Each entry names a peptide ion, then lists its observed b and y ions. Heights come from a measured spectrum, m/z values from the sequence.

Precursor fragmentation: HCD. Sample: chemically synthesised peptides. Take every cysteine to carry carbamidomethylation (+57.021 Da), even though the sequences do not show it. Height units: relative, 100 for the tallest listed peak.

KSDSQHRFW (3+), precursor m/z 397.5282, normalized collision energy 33
205.097	46 <y1+>
323.166	32 <y4++>
331.161	6 <b3+>
342.159	30 <b6++>
352.166	18 <y2+>
418.193	13 <b4+>
420.210	3 <b7++>
430.712	47 <y6++>
488.225	25 <y7++>
493.744	4 <b8++>
508.267	74 <y3+>
531.741	94 <y8++>
645.326	100 <y4+>
683.311	4 <b6+>
773.384	16 <y5+>
860.416	26 <y6+>

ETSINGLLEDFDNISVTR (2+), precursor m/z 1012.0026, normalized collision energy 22
276.167	33 <y2+>
318.130	9 <b3+>
375.235	11 <y3+>
431.214	7 <b4+>
462.267	54 <y4+>
545.257	13 <b5+>
575.351	8 <y5+>
689.394	11 <y6+>
715.362	13 <b7+>
796.899	17 <y14++>
804.421	21 <y7+>
828.446	13 <b8+>
853.441	16 <y15++>
896.957	18 <y16++>
951.489	25 <y8+>
957.489	10 <b9+>
1066.516	50 <y9+>
1072.516	9 <b10+>
1195.559	93 <y10+>
1308.643	100 <y11+>
1421.727	12 <y12+>
1478.749	43 <y13+>
1561.738	9 <b14+>
1592.792	43 <y14+>
1747.839	7 <b16+>

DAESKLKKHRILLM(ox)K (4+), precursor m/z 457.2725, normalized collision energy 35
147.113	40 <y1+>
187.071	51 <b2+>
294.148	12 <y2+>
316.114	5 <b3+>
394.922	2 <y9+++>
395.254	5 <y6++>
407.232	7 <y3+>
432.616	5 <y10+++>
463.784	40 <y7++>
475.315	16 <y11+++>
504.325	100 <y12+++>
511.647	7 <b13+++>
527.831	35 <y8++>
547.340	84 <y13+++>
571.019	30 <y14+++>
591.879	30 <y9++>
648.421	37 <y10++>
712.468	7 <y11++>
755.984	9 <y12++>
789.502	2 <y6+>
926.560	7 <y7+>
1054.655	2 <y8+>

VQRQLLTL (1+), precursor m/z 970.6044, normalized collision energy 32
228.134	32 <b2+>
233.150	9 <y2+>
384.235	100 <b3+>
512.294	26 <b4+>
625.378	14 <b5+>
738.462	34 <b6+>
743.477	21 <y6+>
839.510	40 <b7+>
871.536	8 <y7+>

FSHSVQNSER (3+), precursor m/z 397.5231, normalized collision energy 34
175.119	92 <y1+>
196.100	2 <y3++>
230.103	2 <b4++>
235.108	2 <b2+>
279.637	2 <b5++>
304.162	26 <y2+>
372.167	28 <b3+>
391.194	70 <y3+>
459.199	32 <b4+>
505.237	100 <y4+>
522.247	4 <y9++>
558.267	9 <b5+>
633.295	11 <y5+>
686.326	2 <b6+>
732.363	2 <y6+>
819.396	14 <y7+>

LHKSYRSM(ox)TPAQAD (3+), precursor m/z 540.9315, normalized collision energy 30
134.045	48 <y1+>
205.082	50 <y2+>
251.150	41 <b2+>
379.245	4 <b3+>
510.258	3 <b8++>
560.782	32 <b9++>
609.308	3 <b10++>
644.827	100 <b11++>
708.856	94 <b12++>
744.375	10 <b13++>
1120.557	4 <b9+>
1288.647	3 <b11+>

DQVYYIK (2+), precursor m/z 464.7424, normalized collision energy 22
147.113	13 <y1+>
244.093	75 <b2+>
260.197	9 <y2+>
343.161	14 <b3+>
407.229	2 <y6++>
423.260	13 <y3+>
506.225	3 <b4+>
586.324	59 <y4+>
669.288	3 <b5+>
685.392	100 <y5+>
782.372	2 <b6+>

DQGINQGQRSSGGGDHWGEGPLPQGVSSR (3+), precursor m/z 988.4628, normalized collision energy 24
730.384	75 <y7+>
753.876	50 <y14++>
797.851	75 <b16++>
890.891	75 <b17++>
940.521	25 <y9+>
983.923	100 <b19++>
997.543	75 <y10+>
1012.434	50 <b20++>
1117.502	75 <b22++>
1183.607	50 <y12+>
1369.686	25 <y13+>

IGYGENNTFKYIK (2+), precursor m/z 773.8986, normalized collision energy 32
147.113	75 <y1+>
171.113	24 <b2+>
260.197	48 <y2+>
334.176	12 <b3+>
391.198	10 <b4+>
423.260	56 <y3+>
514.282	7 <y8++>
520.240	7 <b5+>
551.355	36 <y4+>
578.803	14 <y9++>
607.314	64 <y10++>
644.304	5 <b11++>
688.846	69 <y11++>
698.424	24 <y5+>
717.357	100 <y12++>
799.471	23 <y6+>
913.514	27 <y7+>
996.442	7 <b9+>
1027.557	53 <y8+>
1124.537	15 <b10+>
1156.600	27 <y9+>
1213.621	84 <y10+>
1287.600	30 <b11+>
1376.684	16 <y11+>
1400.684	12 <b12+>
1433.706	29 <y12+>

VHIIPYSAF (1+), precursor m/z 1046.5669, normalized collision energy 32
166.086	3 <y1+>
237.135	47 <b2+>
350.219	100 <b3+>
463.303	18 <b4+>
560.355	2 <b5+>
584.271	21 <y5+>
697.356	5 <y6+>
810.451	2 <b7+>
947.499	2 <y8+>

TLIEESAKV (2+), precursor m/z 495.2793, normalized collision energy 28
118.086	2 <y1+>
215.139	69 <b2+>
246.181	11 <y2+>
317.218	4 <y3+>
328.223	5 <b3+>
388.213	10 <y7++>
404.250	8 <y4+>
444.755	2 <y8++>
457.266	2 <b4+>
533.293	18 <y5+>
662.336	45 <y6+>
775.420	100 <y7+>
888.504	4 <y8+>

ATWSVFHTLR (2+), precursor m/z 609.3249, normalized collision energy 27
173.092	13 <b2+>
175.119	16 <y1+>
288.203	3 <y2+>
359.171	3 <b3+>
386.727	3 <y6++>
389.251	18 <y3+>
430.243	19 <y7++>
446.203	8 <b4+>
523.283	100 <y8++>
526.310	43 <y4+>
573.806	28 <y9++>
673.378	93 <y5+>
772.446	33 <y6+>
859.478	66 <y7+>
1045.558	28 <y8+>

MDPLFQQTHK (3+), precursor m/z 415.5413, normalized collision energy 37
147.113	71 <y1+>
193.113	6 <y3++>
247.075	49 <b2+>
284.172	100 <y2+>
344.127	13 <b3+>
385.219	66 <y3+>
394.706	9 <y6++>
451.248	4 <y7++>
457.212	6 <b4+>
499.775	6 <y8++>
513.278	22 <y4+>
641.337	22 <y5+>
788.405	92 <y6+>
901.489	30 <y7+>